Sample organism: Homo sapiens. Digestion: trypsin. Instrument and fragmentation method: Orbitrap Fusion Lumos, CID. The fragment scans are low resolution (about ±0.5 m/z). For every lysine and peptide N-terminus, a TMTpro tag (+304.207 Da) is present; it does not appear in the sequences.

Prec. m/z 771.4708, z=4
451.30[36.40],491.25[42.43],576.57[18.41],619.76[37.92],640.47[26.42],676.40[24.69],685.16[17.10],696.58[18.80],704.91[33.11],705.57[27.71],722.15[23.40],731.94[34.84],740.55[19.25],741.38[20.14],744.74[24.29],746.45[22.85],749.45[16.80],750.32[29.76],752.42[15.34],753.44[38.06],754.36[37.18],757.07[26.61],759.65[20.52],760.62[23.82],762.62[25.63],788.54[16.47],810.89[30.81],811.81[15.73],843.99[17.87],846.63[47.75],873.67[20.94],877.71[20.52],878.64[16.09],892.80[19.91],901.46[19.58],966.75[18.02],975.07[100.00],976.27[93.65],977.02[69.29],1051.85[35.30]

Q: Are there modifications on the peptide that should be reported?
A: No, none.

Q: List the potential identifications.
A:
  EKDGLWAVLAWLSILATRK, 99%

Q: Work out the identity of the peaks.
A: 451.30 y1+ +K; 892.80 y5+; 696.58 y9++; 731.94 y10++ +A; 788.54 y11++ +L; 873.67 y13++ +AV; 966.75 y14++ +W; 1051.85 y16++ +GL; 491.25 b3++ +EKD; 576.57 b5++ +GL; 704.91 b7++ +WA; 810.89 b9++ +VL; 846.63 b10++ +A

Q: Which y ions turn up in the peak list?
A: y1, y5, y9, y10, y11, y13, y14 and y16.

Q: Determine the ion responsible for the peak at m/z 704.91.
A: Ion b7++ is the peak at m/z 704.91: the first 7 residues (EKDGLWA), charge 2+.